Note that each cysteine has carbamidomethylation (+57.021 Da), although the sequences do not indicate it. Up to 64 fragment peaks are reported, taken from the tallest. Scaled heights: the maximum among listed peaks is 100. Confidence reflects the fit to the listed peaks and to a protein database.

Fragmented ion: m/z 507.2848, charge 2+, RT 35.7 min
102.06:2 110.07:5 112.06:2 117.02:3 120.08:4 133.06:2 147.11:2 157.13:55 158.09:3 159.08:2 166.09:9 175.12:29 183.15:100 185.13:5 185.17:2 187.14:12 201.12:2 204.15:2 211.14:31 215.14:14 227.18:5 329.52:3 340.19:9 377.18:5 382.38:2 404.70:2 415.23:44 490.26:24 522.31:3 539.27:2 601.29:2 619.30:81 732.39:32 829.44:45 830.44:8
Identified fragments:
175.12  y1 +R
377.18  y3 +SD
490.26  y4 +L
619.30  y5 +E
732.39  y6 +I
829.44  y7 +P
415.23  y7^2
185.13  b2 +AI
158.09  y1-NH3
601.29  y5-H2O
157.13  a2
183.15  int IP-CO
201.12  int LS
211.14  int IP
340.19  int PIE
102.06  Imm-E
Match: AIPIELSDR
Reliability: 0.99
Mods: none
Calculated mass: 1012.5553 Da
Precursor error: -0.3 ppm
Matched intensity: 85%
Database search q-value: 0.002
From protein: T-complex protein 1 subunit delta (Os02g0332200, B9FWP3)
Residues: 146-154
Protein's organism: Oryza sativa
Peptide ends: one end was not made by the enzyme
Order not shown by the fragments: A1-I2, S7-D8

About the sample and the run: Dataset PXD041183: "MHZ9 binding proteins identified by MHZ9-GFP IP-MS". Organism of origin: Oryza sativa. Conditions of this sample: material: etiolated seedlings; treatment: ethylene; dose: 10 μL/L; time: 8 h ethylene, 2-day-old seedlings; extract: GFP-Trap immunoprecipitation. The proteins were cleaved with trypsin. Source instrument: Q Exactive.